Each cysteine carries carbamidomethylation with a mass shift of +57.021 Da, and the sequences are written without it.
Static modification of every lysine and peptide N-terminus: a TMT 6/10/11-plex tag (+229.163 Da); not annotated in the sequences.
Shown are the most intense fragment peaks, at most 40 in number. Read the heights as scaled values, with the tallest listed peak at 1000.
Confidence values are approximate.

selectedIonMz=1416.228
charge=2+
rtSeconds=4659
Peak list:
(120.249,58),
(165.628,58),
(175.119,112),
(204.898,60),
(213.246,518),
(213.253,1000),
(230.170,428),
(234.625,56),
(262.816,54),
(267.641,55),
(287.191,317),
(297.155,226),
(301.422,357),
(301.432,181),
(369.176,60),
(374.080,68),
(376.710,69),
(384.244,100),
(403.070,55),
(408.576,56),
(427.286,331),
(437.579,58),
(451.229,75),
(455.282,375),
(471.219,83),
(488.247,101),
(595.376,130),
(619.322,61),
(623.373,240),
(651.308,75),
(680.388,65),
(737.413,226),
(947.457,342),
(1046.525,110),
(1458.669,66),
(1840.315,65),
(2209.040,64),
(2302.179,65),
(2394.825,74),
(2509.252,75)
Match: GPAPAGGPAPAEALAQAEVPAQYPSER, 90%
Modified residues: only the fixed ones; Explained intensity: 52%; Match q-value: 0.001; Protein's organism: Mus musculus
Ion assignments: {"y1 +R": 175.119, "y4 +PSE": 488.247, "y5 +Y": 651.308, "y8 +PAQ": 947.457, "y9 +V": 1046.525, "b1 +G": 287.191, "b2 +P": 384.244, "b3 +A": 455.282, "b5 +PA": 623.373, "b6 +G": 680.388, "b7 +G": 737.413, "y4-NH3": 471.219, "a3": 427.286, "a5": 595.376, "int PAQ": 297.155, "int APAE": 369.176, "int PAPAGG": 451.229, "tag ion": 230.170}

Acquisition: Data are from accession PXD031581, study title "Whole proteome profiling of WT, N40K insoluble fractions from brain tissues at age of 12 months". The biological source of the sample is Mus musculus. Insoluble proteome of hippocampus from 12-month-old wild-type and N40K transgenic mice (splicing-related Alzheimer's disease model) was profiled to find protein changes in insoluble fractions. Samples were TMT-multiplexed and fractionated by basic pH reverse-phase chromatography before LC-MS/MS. Conditions of this sample: run type: fraction series; material: hippocampus; time: 12 months of age; extract: RIPA-insoluble fraction (8 M urea, 2% SDS); tmt mix: wild type and N40K transgenic; fraction: 28. Digestion: trypsin. Measured on Q Exactive HF (HCD).